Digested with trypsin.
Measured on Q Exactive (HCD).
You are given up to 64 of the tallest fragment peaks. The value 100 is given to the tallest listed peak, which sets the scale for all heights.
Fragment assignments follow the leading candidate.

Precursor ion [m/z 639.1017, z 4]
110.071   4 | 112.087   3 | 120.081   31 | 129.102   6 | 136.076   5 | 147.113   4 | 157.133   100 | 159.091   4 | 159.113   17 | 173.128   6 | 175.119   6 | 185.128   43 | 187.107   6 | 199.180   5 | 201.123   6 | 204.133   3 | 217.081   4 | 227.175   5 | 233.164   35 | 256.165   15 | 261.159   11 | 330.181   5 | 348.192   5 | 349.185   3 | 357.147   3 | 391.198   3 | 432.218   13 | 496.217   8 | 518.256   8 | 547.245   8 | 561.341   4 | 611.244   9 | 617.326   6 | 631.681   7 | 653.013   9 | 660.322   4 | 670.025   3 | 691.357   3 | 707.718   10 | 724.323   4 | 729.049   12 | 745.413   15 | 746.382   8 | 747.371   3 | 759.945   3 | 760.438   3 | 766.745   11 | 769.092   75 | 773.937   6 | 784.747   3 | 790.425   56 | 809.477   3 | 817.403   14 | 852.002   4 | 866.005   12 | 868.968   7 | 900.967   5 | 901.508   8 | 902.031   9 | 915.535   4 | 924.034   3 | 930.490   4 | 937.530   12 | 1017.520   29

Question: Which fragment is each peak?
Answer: 175.119: y1 +R | 349.185: y3 +SS | 496.217: y4 +M[+15.9949] | 611.244: y5 +D | 724.323: y6 +I | 900.967: y16++ | 653.013: y17+++ +R | 691.357: y18+++ +D | 729.049: y19+++ +L | 766.745: y20+++ +L | 790.425: y21+++ +A | 185.128: b2 +AI | 256.165: b3 +A | 866.005: b16++ | 915.535: b17++ +V | 432.218: y4-CH4SO | 547.245: y5-CH4SO | 868.968: y16-CH4SO++ | 157.133: a2 | 173.128: int VT-CO | 199.180: int LL-CO | 201.123: int VT | 227.175: int LL | 112.087: R-NH3 immonium

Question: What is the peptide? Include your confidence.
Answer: AIALLDRPVVTRPEAQVIDM[+15.9949]SSR
Estimated probability: 99%

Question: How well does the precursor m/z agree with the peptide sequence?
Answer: We calculate m/z 639.1009, so the error is +1.3 ppm.